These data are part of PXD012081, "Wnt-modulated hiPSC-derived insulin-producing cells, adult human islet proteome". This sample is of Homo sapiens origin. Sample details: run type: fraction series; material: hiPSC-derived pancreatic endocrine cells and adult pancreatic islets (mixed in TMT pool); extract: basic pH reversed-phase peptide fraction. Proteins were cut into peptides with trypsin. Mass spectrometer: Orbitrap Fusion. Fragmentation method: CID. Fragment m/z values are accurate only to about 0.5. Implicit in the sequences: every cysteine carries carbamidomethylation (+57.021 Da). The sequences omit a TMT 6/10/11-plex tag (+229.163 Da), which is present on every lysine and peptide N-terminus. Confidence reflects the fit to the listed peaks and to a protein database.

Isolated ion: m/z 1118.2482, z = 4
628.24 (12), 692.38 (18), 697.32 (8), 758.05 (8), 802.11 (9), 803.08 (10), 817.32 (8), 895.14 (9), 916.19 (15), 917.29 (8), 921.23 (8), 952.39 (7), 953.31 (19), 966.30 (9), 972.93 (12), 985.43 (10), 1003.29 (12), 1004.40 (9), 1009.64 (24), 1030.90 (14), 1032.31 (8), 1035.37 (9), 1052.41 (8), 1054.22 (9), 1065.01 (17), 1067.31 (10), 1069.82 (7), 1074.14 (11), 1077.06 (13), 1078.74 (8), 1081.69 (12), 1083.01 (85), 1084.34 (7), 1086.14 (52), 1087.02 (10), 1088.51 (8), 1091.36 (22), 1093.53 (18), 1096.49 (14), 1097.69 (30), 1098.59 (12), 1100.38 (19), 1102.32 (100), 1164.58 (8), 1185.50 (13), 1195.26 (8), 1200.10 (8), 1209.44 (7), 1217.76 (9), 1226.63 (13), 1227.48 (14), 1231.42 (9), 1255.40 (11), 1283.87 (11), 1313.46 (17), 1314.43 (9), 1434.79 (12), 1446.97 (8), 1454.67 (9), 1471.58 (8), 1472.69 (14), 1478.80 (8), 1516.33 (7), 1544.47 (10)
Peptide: NYYFVSHDQMM[Oxidation]QDISNNEYLEYGSHEDAM[Oxidation]YGTK
Estimated confidence: moderate
Alternatives: NYYFVSHDQM[Oxidation]MQDISNNEYLEYGSHEDAM[Oxidation]YGTK [very low]
Too few site-determining ions to place the modification firmly.
From protein: Peripheral plasma membrane protein CASK (CASK, O14936) | Residues: 787-819 | Species: Homo sapiens | Neutral mass: 4468.964 Da
Labelled peaks for the first candidate: 628.24 (b8 2+); 692.38 (b9 2+ or y10 2+); 697.32 (y4); 758.05 (b10 2+); 817.32 (b4); 895.14 (b12 2+); 916.19 (b5); 917.29 (b5 isotope); 985.43 (b6-H2O); 1003.29 (b6); 1004.40 (b6 isotope); 1069.82 (y16 2+); 1209.44 (b28 3+); 1227.48 (a8 or y19 2+); 1231.42 (b18 2+); 1255.40 (b8); 1283.87 (y20 2+); 1478.80 (y23 2+); 1544.47 (y24 2+ or b23 2+)